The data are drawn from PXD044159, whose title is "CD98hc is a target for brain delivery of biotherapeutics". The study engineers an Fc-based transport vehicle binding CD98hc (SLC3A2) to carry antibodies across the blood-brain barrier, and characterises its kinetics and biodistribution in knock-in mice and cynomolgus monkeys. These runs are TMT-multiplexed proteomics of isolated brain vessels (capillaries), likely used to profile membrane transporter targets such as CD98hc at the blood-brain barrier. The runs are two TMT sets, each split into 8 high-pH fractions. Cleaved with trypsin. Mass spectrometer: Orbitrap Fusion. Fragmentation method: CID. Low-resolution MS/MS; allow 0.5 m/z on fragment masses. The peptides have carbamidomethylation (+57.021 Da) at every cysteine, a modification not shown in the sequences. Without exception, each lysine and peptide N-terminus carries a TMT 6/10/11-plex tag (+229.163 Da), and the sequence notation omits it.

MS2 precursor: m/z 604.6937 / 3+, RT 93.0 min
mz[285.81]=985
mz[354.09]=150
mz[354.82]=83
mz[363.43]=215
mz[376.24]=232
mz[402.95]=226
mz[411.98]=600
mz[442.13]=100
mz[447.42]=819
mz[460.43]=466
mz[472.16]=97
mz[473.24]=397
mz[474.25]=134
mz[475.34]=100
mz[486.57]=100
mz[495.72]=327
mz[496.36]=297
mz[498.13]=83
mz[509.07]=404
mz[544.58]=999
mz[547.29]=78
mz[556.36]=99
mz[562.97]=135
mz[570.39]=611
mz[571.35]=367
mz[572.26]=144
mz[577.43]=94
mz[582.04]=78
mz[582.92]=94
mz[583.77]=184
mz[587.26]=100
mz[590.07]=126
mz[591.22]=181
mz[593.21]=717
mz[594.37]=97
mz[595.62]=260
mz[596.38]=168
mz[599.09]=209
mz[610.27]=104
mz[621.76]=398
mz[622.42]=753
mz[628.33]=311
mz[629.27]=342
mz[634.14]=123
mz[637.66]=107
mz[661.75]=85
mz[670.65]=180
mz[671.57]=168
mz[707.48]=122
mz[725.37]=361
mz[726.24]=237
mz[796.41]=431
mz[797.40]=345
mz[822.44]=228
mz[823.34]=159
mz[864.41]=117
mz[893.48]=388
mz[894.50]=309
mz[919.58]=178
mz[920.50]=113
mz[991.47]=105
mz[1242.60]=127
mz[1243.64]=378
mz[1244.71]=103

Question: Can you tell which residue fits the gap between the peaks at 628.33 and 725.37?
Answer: Gap 97.04: proline (P), residue mass 97.05.

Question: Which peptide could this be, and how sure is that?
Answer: LVEGPPPPPEPPK (99%)

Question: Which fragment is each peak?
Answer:
ion	m/z
y(1) +K	376.24
y(2) +P	473.24
y(3) +P	570.39
y(3)^2+	285.81
y(5) +PE	796.41
y(6) +P	893.48
y(6)^2+	447.42
y(7)^2+ +P	495.72
y(8)^2+ +P	544.58
y(9)^2+ +P	593.21
b(2) +LV	442.13
b(4) +EG	628.33
b(5) +P	725.37
b(6) +P	822.44
b(6)^2+	411.98
b(7) +P	919.58
b(7)^2+	460.43
b(8)^2+ +P	509.07
b(10) +PE	1242.60
b(11)^2+ +P	670.65
y(9)-18^2+	583.77
b(4)-18	610.27
b(5)-18	707.48
b(10)^2+ or y(10)^2+	621.76
y(2) M+1	474.25
b(7) M+1	920.50

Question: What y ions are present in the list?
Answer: y1, y2, y3, y5, y6, y7, y8 and y9.